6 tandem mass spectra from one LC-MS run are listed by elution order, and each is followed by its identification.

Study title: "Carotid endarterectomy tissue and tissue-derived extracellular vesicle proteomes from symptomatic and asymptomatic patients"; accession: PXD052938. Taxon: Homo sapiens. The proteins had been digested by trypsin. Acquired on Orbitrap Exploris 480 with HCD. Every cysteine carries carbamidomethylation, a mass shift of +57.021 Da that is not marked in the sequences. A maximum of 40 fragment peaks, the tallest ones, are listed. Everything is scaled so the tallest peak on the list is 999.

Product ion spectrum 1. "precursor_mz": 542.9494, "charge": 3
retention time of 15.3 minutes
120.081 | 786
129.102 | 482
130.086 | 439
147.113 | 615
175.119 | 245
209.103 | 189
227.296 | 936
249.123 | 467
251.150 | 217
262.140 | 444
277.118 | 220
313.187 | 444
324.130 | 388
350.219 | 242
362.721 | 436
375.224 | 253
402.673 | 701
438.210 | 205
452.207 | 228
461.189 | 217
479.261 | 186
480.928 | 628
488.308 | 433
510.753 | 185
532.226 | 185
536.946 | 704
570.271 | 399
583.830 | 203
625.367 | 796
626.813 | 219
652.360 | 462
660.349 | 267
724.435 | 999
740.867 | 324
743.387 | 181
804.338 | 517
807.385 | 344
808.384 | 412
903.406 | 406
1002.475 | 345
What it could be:
  ADHHATNGVVHLIDK [0.99]
Formula: C70H111N23O22; Explained intensity: 74%
Interpreted peaks: 724.44 = y6; 625.37 = y5; 536.95 = prec-H2O+++; 402.67 = b8++; 480.93 = y13+++; 147.11 = y1; 804.34 = b8; 129.10 = y1-H2O; 652.36 = y12++; 313.19 = y5++; 262.14 = y2; 130.09 = y1-NH3; 362.72 = y6++; 488.31 = y4; 903.41 = b9; 570.27 = b11++; 324.13 = b3; 1002.48 = b10; 740.87 = b14++; 375.22 = y3; 350.22 = internal VHL; 452.21 = b9++; 626.81 = b12++; 461.19 = b4; 251.15 = internal HL; 583.83 = y11++; 209.10 = internal HA; 479.26 = internal HLID; 532.23 = b5

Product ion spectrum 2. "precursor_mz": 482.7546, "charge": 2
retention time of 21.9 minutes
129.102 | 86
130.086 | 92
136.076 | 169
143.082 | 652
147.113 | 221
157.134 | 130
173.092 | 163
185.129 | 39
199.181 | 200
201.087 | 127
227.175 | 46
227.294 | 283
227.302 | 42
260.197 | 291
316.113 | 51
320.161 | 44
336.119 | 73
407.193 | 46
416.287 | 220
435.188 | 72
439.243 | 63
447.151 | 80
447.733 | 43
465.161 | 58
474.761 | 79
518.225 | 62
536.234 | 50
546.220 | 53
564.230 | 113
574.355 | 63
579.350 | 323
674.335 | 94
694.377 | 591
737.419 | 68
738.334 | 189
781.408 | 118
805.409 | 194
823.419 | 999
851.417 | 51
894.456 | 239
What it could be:
  IISIM(ox)DEK [0.90]
Formula: C41H73N9O15S; Explained intensity: 15%
Interpreted peaks: 147.11 = y1; 199.18 = a2; 738.33 = y6; 674.34 = y6-CH4SO; 130.09 = y1-NH3; 129.10 = y1-H2O; 851.42 = y7; 227.18 = b2

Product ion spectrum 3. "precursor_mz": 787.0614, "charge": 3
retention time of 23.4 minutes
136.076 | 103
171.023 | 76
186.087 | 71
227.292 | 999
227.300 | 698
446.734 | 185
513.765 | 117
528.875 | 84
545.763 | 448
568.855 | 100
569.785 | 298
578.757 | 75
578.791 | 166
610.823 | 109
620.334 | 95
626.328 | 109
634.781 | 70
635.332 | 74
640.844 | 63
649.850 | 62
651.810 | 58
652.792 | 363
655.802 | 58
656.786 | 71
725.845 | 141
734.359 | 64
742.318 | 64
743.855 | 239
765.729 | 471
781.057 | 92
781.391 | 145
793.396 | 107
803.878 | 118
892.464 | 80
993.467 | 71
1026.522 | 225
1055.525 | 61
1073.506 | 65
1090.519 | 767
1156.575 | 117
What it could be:
  GQPREPQVYTLPPSREEM(ox)TK [0.90]
Formula: C101H163N29O34S; Explained intensity: 53%
Interpreted peaks: 1090.52 = y9; 765.73 = prec-CH4SO+++; 545.76 = y9++; 569.79 = b10-H2O++; 1026.52 = y9-CH4SO; 446.73 = b8++; 578.79 = b10++; 781.39 = prec-NH3+++; 725.85 = y12-NH3++; 513.77 = y9-CH4SO++; 1156.58 = b10; 626.33 = b11-H2O++; 793.40 = b7; 136.08 = imm(Y); 781.06 = prec-H2O+++; 892.46 = b8; 635.33 = b11++; 186.09 = b2; 993.47 = y8; 734.36 = y12++; 1055.53 = b9

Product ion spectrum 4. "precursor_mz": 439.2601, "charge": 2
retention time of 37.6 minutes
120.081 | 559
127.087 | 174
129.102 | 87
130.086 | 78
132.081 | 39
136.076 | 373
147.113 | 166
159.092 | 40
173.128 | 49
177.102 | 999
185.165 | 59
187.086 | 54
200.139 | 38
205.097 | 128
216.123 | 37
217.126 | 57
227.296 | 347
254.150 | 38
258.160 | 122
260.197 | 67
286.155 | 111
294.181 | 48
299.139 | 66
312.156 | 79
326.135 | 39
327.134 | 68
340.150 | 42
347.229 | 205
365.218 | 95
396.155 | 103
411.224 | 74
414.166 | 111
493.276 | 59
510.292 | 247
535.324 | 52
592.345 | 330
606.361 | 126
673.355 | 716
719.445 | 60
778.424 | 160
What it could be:
  ASLAFLQK [0.98]
Formula: C41H68N10O11; Explained intensity: 18%
Interpreted peaks: 120.08 = imm(F); 147.11 = y1; 606.36 = y5; 129.10 = y1-H2O; 130.09 = y1-NH3; 719.45 = y6; 535.32 = y4; 254.15 = b3-H2O

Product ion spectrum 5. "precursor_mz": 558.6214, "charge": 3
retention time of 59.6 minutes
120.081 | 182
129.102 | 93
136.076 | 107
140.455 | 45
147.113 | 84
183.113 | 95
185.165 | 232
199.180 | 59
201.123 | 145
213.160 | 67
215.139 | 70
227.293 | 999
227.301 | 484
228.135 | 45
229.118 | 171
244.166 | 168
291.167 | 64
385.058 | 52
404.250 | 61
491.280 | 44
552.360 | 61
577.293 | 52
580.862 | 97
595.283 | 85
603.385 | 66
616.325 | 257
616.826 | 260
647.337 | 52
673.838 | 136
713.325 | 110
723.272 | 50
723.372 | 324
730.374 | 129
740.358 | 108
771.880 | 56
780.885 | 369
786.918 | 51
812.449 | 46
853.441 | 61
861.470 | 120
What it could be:
  LDVDWRELNELGSK [0.99]
Formula: C73H116N20O25; Explained intensity: 36%
Interpreted peaks: 780.89 = y13++; 723.37 = y12++; 616.83 = y10++ 13C; 616.33 = y10++; 229.12 = b2; 201.12 = a2; 673.84 = y11++; 129.10 = y1-H2O; 147.11 = y1; 291.17 = y3; 404.25 = y4; 771.88 = y13-H2O++; 647.34 = y6

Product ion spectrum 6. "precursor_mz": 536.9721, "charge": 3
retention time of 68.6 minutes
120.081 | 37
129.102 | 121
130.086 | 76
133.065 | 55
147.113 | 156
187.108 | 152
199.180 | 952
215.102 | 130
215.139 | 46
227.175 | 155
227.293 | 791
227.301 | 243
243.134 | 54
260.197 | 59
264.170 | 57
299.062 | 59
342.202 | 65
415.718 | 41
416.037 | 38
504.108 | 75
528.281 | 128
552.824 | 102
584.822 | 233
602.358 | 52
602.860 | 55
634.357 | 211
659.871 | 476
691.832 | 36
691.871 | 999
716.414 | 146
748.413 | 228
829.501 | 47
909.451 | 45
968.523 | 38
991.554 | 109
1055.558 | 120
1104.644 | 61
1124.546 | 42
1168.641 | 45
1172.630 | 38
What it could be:
  LIDVISM(ox)YRELLK [0.99]
Formula: C73H125N17O21S; Explained intensity: 76%
Interpreted peaks: 691.87 = y11++; 199.18 = a2; 659.87 = y11-CH4SO++; 584.82 = y9++; 748.41 = y12++; 634.36 = y10++; 147.11 = y1; 227.18 = b2; 187.11 = internal DV-CO; 716.41 = y12-CH4SO++; 215.10 = internal DV; 528.28 = y8++; 129.10 = y1-H2O; 1055.56 = y8; 991.55 = y8-CH4SO; 552.82 = y9-CH4SO++; 130.09 = y1-NH3; 342.20 = b3; 1104.64 = y9-CH4SO; 260.20 = y2; 602.86 = y10-CH4SO++ 13C; 243.13 = internal EL; 602.36 = y10-CH4SO++; 215.14 = internal EL-CO; 1168.64 = y9; 1172.63 = b10-CH4SO; 968.52 = y7